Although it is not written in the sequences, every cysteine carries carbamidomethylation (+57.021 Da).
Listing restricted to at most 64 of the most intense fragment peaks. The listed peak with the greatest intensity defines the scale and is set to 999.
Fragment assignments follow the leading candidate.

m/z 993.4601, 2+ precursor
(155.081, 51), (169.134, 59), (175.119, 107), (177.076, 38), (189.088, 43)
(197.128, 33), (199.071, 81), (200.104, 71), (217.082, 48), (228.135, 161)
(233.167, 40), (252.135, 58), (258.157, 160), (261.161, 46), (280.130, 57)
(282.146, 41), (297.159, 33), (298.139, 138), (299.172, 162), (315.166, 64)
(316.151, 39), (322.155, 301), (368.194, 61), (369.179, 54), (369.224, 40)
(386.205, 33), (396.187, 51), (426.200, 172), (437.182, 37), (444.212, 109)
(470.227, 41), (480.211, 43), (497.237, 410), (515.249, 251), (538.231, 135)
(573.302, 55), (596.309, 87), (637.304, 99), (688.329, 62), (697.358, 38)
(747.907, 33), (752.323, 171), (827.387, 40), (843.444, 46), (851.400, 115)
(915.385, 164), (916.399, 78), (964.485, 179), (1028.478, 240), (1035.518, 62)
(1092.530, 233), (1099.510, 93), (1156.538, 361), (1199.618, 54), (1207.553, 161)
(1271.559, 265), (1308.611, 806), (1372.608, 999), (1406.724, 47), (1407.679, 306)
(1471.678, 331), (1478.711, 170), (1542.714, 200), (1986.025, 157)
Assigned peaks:
y1: 175.119
y2: 322.155
y3: 437.182
y4: 538.231
y5: 637.304
y6: 752.323
y7: 915.385
y8: 1028.478
y9: 1099.510
y10: 1156.538
y11: 1271.559
y12: 1372.608
y13: 1471.678
y14: 1542.714
b2: 217.082
b3: 316.151
b4: 444.212
b5: 515.249
y2-CH4SO: 258.157
y5-CH4SO: 573.302
y6-CH4SO: 688.329
y9-CH4SO: 1035.518
y10-CH4SO: 1092.530
y12-CH4SO: 1308.611
y13-CH4SO: 1407.679
y14-CH4SO: 1478.711
b2-H2O: 199.071
b3-H2O: 298.139
b4-H2O: 426.200
b5-H2O: 497.237
b6-H2O: 596.309
b7-H2O: 697.358
a2: 189.088
int. QA: 200.104
int. VQ: 228.135
int. VQA: 299.172
int. SVQ: 315.166
int. SVQA: 386.205
Putative peptide: ESVQAVTDGALYDVTDM[Oxidation]R
How sure: almost certain
Competing matches: n/a
Mods: oxidation on M17
Elemental formula: C82H132N22O33S
Monoisotopic mass: 1984.9048 Da
Intensity explained: 81%
Cleavages seen: 16 of 17
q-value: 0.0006

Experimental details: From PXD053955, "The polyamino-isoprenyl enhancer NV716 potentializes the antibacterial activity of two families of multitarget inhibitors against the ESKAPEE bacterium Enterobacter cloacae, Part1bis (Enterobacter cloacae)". The analysed material came from Enterobacter cloacae. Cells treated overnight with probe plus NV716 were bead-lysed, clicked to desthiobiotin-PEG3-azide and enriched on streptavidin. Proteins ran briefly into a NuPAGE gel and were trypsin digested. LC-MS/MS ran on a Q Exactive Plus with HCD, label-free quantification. Conditions of this sample: strain: ATCC 23355; material: cell lysate; extract: streptavidin enrichment of click-labelled proteins. The sample was digested using trypsin. Source instrument: Q Exactive Plus. These are deconvoluted peaks, so an ion of higher charge, the precursor included, can appear at its 1+ m/z.